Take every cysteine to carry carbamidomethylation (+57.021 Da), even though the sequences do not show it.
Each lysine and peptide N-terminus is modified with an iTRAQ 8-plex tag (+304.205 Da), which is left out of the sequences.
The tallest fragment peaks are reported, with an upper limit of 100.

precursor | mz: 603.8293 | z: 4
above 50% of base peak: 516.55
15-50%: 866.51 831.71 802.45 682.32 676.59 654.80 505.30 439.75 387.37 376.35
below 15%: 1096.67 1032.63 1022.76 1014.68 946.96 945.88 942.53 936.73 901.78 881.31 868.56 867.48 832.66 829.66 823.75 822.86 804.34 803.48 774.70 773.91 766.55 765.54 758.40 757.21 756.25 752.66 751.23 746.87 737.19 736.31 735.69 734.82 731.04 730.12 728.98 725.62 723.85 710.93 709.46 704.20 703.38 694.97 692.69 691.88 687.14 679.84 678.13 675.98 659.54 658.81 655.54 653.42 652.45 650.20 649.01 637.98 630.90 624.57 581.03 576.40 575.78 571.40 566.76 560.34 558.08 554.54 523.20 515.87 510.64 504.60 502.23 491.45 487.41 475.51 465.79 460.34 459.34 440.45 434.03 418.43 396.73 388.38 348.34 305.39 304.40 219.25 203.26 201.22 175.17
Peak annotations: 175.17 y(1), 348.34 a(1), 376.35 b(1), 387.37 y(3), 388.38 y(3) 13C, 439.75 y(8) 3+, 505.30 b(2)-H2O, 516.55 y(10) 3+ or y(6) 2+, 652.45 b(3), 653.42 b(3) 13C, 658.81 y(8) 2+, 682.32 b(9)-H2O 2+, 831.71 y(11) 2+, 866.51 b(5), 867.48 b(5) 13C, 1096.67 b(7)
Shortlist:
1. AM[Oxidation]EVDTEERPKDLVR - confident
Modifications: oxidation on M2
Chemical formula: C88[13C]14H174N28[15N]2O34S
Error: -2.4 ppm
Matched intensity: 44%
Source protein: Nucleolar protein 16 (Nop16, Q1RP77)

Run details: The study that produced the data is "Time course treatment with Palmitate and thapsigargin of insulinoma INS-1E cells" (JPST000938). Organism(s): Rattus rattus. Sample conditions: material: INS-1E insulinoma cells; strain: INS-1E. Proteolytic enzyme: trypsin. Mass spectrometer LTQ Orbitrap Velos, fragmentation CID. The fragment scans are low resolution (about ±0.5 m/z).